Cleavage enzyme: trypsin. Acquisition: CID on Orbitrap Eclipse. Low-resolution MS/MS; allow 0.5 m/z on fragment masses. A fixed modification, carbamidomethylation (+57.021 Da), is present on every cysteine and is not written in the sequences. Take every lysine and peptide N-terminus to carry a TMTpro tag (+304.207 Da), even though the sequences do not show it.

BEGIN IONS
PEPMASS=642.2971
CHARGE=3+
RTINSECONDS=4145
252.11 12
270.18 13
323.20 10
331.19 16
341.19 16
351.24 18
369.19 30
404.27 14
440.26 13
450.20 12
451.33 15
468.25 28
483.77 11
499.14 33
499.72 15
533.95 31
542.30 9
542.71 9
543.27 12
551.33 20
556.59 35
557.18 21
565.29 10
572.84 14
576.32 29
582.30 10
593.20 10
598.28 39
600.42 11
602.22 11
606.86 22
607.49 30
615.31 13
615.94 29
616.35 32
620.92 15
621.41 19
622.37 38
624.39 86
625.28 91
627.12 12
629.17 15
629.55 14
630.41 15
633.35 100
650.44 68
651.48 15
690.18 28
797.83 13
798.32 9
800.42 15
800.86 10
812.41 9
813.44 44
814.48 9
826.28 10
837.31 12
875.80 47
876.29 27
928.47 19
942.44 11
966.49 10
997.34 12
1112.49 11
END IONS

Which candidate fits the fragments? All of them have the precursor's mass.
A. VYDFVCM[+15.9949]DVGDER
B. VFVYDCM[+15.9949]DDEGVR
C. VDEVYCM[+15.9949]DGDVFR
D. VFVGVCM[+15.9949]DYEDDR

VFVYDCM[+15.9949]DDEGVR, labeled B. b and y ion matches: 7 for A, 12 for B, 2 for C and 6 for D.

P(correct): 99%
Matched peaks: y3+ 331.19, y6+ 690.18, y7+ 837.31, y8+ 997.34, y8++ 499.14, y9+ 1112.49, y9++ 556.59, b1+ 404.27, b2+ 551.33, b3+ 650.44, b4+ 813.44, b5+ 928.47, b10++ 797.83, b11++ 826.28, b12++ 875.80, a3+ 622.37, b3+ isotope 651.48, b4+ isotope 814.48